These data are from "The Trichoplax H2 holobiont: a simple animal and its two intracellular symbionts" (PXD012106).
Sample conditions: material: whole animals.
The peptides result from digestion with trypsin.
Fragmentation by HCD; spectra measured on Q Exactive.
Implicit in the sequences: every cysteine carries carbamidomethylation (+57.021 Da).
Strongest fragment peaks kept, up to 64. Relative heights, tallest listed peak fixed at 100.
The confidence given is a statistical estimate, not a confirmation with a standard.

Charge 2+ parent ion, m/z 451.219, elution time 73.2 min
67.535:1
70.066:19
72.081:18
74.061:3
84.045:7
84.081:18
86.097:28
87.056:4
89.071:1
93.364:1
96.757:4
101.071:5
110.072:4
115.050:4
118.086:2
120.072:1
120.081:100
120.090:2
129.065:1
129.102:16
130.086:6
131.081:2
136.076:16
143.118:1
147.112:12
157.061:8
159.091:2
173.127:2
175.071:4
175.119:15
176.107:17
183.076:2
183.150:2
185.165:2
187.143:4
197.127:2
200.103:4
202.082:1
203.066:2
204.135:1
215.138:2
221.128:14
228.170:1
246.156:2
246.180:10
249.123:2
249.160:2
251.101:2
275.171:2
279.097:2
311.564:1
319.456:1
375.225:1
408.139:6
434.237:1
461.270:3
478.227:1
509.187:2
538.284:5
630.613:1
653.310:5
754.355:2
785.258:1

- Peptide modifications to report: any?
  Modifications to report: none.

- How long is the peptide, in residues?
  7 residues long.

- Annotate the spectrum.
  120.081 -> F immonium; 72.081 -> V immonium; 84.081 -> K-NH3 immonium; 136.076 -> Y immonium; 129.102 -> y1-H2O; 221.128 -> a2; 147.112 -> y1; 246.180 -> y2; 84.045 -> E-H2O immonium; 130.086 -> y1-NH3; 408.139 -> int(DYE); 653.310 -> y5; 538.284 -> y4; 74.061 -> T immonium; 754.355 -> y6; 251.101 -> int(DY-CO); 279.097 -> int(DY); 249.123 -> b2; 509.187 -> int(TDYE); 375.225 -> y3; 228.170 -> y2-H2O

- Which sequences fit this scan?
  1) FTDYEVK (almost certain, 99%)

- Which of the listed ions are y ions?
  y1, y2, y3, y4, y5 and y6.

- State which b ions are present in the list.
  b2.

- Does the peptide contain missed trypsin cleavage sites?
  None were missed.

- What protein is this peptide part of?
  Sorting nexin-3 (TRIADDRAFT_38343, B3S9L6, Trichoplax adhaerens), residues 50 to 56.